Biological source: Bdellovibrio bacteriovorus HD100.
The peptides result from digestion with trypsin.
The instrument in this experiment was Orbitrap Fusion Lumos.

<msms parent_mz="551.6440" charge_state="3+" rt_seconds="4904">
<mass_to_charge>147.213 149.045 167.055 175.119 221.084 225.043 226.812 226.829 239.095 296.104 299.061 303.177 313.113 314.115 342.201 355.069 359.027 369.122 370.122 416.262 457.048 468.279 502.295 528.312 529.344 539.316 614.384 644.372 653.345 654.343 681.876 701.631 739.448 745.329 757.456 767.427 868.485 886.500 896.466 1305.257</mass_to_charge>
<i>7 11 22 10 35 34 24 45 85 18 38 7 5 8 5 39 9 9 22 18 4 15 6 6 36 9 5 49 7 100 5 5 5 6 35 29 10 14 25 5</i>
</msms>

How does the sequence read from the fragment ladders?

The precursor sits at m/z 551.6440 with charge 3+, so the neutral mass is 1651.910 Da.

From a start of water plus a proton (19.018), the y ions read from the C-terminal end:
y1 175.119: +156.101 = R
y2 303.177: +128.058 = Q
y3 416.262: +113.085 = L/I
y4 529.344: +113.082 = L/I
y5 644.372: +115.028 = D
y6 757.456: +113.084 = L/I
y7 886.500: +129.044 = E
What is left from the last y ion to MH+: 766.42 = an unresolved gap

Stepping through the b ions from the N-terminus, beginning from a proton (1.007):
b1 468.279: +467.272 = Y with the terminal +304.21
b2 539.316: +71.037 = A
b3 654.343: +115.027 = D
b4 767.427: +113.084 = L/I
b5 896.466: +129.039 = E

So the match is [TMTpro]-YADLELDLIQR, and its mass works out to 1651.911 Da. Note that the steps do not separate L from I.

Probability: 0.99
Fragment annotation: {"y1": 175.119, "y2": 303.177, "y3": 416.262, "y4": 529.344, "y5": 644.372, "y6": 757.456, "y7": 886.500, "b1": 468.279, "b2": 539.316, "b3": 654.343, "b4": 767.427, "b5": 896.466, "y6-H2O": 739.448, "y7-H2O": 868.485, "int. LDL": 342.201}